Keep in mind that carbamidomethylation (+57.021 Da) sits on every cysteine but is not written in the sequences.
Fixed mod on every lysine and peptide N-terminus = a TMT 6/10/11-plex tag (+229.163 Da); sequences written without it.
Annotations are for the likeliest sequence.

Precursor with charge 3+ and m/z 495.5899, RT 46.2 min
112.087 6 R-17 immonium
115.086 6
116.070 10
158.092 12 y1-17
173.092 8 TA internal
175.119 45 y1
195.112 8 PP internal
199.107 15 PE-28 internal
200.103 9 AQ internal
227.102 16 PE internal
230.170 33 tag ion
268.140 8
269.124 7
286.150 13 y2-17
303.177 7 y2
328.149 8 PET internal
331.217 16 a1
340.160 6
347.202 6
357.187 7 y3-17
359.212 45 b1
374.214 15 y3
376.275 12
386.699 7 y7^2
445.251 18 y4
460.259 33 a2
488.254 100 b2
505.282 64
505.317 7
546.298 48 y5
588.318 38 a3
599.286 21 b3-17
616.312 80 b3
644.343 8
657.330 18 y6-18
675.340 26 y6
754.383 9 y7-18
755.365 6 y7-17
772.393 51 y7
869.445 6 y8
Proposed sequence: EEQPPETAAQR (99%)
Elemental formula: C59[13C]4H102N17[15N]O23; Calculated mass: 1483.7470 Da; Precursor mass error: +0.6 ppm; Share of listed intensity explained: 84%; Peptide ends: one end was not made by the enzyme; Order not fixed by the main ion series: none

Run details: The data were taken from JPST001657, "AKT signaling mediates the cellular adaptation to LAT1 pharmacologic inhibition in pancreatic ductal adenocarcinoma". Sample source (organism): Homo sapiens. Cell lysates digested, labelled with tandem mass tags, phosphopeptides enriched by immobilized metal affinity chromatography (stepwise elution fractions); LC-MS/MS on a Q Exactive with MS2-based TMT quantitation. Sample details: strain: MIA PaCa-2; material: cells. enzyme=trypsin. The peptides were measured on Q Exactive.